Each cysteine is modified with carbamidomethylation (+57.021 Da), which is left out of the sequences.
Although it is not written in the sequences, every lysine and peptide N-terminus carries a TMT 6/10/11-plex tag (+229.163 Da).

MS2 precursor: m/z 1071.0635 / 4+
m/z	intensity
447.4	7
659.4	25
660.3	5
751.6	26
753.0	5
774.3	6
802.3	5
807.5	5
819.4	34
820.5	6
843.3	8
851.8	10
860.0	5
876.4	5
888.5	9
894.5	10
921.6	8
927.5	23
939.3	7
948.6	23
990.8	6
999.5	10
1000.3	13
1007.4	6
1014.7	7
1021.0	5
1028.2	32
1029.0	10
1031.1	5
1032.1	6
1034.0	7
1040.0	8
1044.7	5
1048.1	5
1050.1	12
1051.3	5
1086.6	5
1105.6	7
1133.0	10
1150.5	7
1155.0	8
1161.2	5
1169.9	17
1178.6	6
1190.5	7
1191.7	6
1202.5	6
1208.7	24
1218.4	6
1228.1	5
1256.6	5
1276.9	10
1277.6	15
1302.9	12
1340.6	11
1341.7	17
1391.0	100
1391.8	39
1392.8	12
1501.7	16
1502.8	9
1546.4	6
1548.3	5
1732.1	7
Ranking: {"GDVDVSLPKLEGDLTGPSVDVEVPDVELECPDAK": 0.90}
Chemical formula: C178[13C]12H309N40[15N]3O65S
Precursor mass error: +0.4 ppm
Matched intensity: 45%
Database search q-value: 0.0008
Source protein: Neuroblast differentiation-associated protein AHNAK (AHNAK, Q09666)
Residues: 2133-2166
Taxon: Homo sapiens
Measured neutral mass: 4280.225 Da
Peak assignments: [(1391.0, "b23²⁺"), (819.4, "y5"), (1028.2, "b16²⁺"), (751.6, "y11²⁺"), (659.4, "y4"), (948.6, "y6"), (1169.9, "b19²⁺"), (1501.7, "y11"), (999.5, "b15²⁺"), (1276.9, "b21²⁺"), (1502.8, "y11 13C"), (1190.5, "y8"), (447.4, "y2"), (1191.7, "y8 13C"), (1546.4, "b26²⁺"), (820.5, "y5 13C"), (660.3, "y4 13C")]

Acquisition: Biological source: Homo sapiens. The peptides come from proteins digested with trypsin. Data were collected with CID fragmentation on Orbitrap Fusion Lumos. Fragment m/z values are accurate only to about 0.5.